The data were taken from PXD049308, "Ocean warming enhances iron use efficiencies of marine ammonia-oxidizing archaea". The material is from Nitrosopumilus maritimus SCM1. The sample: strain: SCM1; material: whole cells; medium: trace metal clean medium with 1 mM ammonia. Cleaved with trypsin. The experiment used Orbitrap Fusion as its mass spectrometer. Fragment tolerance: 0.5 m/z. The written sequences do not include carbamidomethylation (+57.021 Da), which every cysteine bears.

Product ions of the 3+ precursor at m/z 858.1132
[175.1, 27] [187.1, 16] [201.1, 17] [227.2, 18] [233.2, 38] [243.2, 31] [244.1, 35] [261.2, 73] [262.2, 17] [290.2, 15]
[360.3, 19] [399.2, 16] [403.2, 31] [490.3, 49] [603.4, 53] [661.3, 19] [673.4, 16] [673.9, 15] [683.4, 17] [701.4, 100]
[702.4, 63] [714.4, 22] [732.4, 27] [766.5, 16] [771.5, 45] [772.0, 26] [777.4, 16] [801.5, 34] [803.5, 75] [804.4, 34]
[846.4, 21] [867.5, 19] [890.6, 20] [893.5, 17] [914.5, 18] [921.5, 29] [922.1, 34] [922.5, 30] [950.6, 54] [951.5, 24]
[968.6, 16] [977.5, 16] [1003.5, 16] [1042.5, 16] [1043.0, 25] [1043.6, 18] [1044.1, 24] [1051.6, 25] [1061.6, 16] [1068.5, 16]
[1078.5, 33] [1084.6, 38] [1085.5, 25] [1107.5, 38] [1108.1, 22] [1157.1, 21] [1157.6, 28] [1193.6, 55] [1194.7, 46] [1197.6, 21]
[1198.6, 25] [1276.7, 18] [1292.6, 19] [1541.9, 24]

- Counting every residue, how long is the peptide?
  Its length is 22 residues.

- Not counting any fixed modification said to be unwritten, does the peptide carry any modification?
  No, none.

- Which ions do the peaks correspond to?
  y_1: 175.1
a_2: 233.2
b_2-H2O: 243.2
b_2: 261.2
y_2: 290.2
b_3: 360.3
y_3: 403.2
b_5: 603.4
y_11²⁺: 673.4
y_6: 702.4
y_13²⁺: 771.5
y_7: 801.5
y_8: 914.5
y_16²⁺: 921.5
a_9: 1003.5
y_18²⁺: 1042.5
y_9: 1051.6
y_19²⁺: 1107.5
y_10: 1198.6
y_13: 1541.9

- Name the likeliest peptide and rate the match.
  LFVENQGNEPVFFHIVGEILDR, 0.99

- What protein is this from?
  Copper-containing nitrite reductase (Nmar_1259, A9A1H6), residues 311 to 332.